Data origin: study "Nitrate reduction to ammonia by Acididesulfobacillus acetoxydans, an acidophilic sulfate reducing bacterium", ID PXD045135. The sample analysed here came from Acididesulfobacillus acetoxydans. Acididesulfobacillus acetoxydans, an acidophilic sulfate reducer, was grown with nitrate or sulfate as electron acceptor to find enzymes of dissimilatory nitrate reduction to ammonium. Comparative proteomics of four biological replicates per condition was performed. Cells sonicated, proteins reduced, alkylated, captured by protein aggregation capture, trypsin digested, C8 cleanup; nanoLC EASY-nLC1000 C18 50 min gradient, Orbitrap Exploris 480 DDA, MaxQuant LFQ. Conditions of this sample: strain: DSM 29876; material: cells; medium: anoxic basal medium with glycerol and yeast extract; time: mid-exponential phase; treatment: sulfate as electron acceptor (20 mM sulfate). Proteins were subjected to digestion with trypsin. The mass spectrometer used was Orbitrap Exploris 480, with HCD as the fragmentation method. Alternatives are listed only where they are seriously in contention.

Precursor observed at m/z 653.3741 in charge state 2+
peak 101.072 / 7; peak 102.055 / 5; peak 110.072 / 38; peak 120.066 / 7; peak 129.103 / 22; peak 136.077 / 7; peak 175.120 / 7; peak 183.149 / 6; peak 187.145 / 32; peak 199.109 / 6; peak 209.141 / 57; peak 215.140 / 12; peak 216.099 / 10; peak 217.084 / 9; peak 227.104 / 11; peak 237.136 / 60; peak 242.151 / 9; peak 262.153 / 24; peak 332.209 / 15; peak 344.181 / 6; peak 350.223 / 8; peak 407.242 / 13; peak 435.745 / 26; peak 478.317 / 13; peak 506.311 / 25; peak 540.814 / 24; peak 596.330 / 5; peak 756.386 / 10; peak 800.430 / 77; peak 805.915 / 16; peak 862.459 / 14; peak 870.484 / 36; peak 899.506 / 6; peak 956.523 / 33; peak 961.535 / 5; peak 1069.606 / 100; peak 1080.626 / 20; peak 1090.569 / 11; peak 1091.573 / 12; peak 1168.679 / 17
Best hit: HVLGVPVLGGDSR
ID confidence: secure, 99%
PTMs: none
Chemical formula: C57H96N18O17
Calculated monoisotopic mass: 1304.7201 Da
Intensity explained: 60%
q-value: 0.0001
From protein: Bacterial transferase hexapeptide (Six repeats) (DEACI_2065, A0A8S0VYL9)
Organism: Acididesulfobacillus acetoxydans
Observed mass: 1304.734 Da
Residues whose order the peaks leave open: P6-D11
Fragment matches: imm(H) at 110.072, y(1) at 175.120, a(2) at 209.141, b(2) at 237.136, y(2) at 262.153, b(3)-18 at 332.209, b(3) at 350.223, b(4) at 407.242, a(5) at 478.317, b(5) at 506.311, y(8) at 800.430, y(9) at 899.506, y(10) at 956.523, y(11) at 1069.606, y(12) at 1168.679